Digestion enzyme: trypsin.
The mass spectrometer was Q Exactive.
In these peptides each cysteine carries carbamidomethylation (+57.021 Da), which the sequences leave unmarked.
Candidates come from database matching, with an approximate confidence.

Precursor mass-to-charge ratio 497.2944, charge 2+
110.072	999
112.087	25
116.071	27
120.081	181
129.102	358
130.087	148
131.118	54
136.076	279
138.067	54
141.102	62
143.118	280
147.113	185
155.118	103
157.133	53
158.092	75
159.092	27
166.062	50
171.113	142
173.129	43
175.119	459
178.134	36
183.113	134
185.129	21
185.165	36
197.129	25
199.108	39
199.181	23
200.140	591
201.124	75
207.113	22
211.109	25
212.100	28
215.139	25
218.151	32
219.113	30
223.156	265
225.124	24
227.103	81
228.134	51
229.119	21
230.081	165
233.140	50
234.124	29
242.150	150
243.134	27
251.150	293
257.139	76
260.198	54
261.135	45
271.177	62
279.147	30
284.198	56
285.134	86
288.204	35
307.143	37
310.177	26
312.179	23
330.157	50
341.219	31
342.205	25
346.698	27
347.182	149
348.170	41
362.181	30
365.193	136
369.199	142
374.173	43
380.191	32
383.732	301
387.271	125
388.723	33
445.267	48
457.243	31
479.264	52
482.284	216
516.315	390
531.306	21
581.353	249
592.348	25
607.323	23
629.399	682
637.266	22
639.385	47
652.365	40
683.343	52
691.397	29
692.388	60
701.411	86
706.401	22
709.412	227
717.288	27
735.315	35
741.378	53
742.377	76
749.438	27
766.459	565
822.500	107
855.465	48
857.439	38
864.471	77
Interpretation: NIHLEVIR
Estimated confidence: favoured
Could also be: NIHLEVLR - outside chance
These differ only by I and L, which have the same mass.
Observed mass: 992.574 Da
Interpreted peaks for the first candidate: {"y1 +R": 175.119, "y2 +I": 288.204, "y3 +V": 387.271, "y4 +E": 516.315, "y5 +L": 629.399, "y6 +H": 766.459, "y6 2+": 383.732, "b2 +NI": 228.134, "b3 +H": 365.193, "b5 +LE": 607.323, "y1-NH3": 158.092, "y2-NH3": 271.177, "y6-NH3": 749.438, "b2-NH3": 211.109, "b3-H2O": 347.182, "b3-NH3": 348.170, "a2": 200.140, "internal EV-CO": 201.124, "internal LE-CO": 215.139, "internal IH-CO": 223.156, "internal LE-H2O": 225.124, "internal EV": 229.119, "internal LE": 243.134, "internal IH": 251.150, "internal LEV": 342.205, "internal HLE-H2O": 362.181, "internal HLE": 380.191, "internal HLEV": 479.264, "immonium H": 110.072, "immonium R-NH3": 112.087}